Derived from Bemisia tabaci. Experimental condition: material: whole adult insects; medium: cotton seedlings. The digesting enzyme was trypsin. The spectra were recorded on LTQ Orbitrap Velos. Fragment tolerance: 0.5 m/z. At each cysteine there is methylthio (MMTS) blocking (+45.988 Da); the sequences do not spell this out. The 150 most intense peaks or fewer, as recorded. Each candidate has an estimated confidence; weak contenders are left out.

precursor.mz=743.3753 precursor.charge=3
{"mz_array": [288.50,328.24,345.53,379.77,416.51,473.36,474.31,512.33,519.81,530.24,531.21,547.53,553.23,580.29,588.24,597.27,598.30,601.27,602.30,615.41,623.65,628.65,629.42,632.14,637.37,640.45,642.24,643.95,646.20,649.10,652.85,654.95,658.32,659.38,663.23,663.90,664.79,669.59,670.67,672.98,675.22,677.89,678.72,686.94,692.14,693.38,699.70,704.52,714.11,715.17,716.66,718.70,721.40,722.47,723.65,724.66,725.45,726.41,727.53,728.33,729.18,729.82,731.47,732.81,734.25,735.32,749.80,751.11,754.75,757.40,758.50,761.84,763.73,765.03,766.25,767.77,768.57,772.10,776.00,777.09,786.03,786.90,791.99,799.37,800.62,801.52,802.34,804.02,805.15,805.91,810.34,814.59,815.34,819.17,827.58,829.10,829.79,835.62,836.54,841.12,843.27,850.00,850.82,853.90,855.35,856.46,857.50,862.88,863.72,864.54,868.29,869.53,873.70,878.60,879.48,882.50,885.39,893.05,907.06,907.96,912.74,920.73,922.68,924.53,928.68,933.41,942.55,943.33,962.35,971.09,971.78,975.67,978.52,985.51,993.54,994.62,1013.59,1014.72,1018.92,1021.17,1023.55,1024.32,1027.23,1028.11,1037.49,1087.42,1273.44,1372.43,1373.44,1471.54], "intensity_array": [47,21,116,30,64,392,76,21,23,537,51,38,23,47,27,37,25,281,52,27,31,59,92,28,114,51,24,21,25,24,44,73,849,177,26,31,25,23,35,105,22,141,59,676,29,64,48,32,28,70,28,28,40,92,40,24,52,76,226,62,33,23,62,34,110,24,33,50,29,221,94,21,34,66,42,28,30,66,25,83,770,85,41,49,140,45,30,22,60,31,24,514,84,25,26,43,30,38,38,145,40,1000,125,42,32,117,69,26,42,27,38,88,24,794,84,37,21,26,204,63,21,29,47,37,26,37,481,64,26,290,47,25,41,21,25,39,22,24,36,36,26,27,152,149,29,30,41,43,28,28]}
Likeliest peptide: DYPVVDHNFDAVVVGAGGAGLR (prob. 99%)
Mods: none | Theoretical neutral mass: 2227.1022 Da | Error: +0.8 ppm | Backbone bonds with an ion: 12 of 21 | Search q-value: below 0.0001 | Residues whose order the peaks leave open: D1-F9, D10-A11
Explained peaks:
473.36 → y5
530.24 → y6 +G
601.27 → y7 +A
658.32 → y8 +G
757.40 → y9 +V
856.46 → y10 +V
1087.42 → b9
1273.44 → b11 +DA
637.37 → b11++
686.94 → b12++ +V
786.03 → b14++ +VV
814.59 → b15++ +G
850.00 → b16++ +A
878.60 → b17++ +G
907.06 → b18++ +G
942.55 → b19++ +A
971.09 → b20++ +G
1027.23 → b21++ +L
677.89 → b12-H2O++
727.53 → b13-H2O++
777.09 → b14-H2O++
841.12 → b16-H2O++
869.53 → b17-H2O++
474.31 → y5 M+1
531.21 → y6 M+1
602.30 → y7 M+1
659.38 → y8 M+1
758.50 → y9 M+1
857.50 → y10 M+1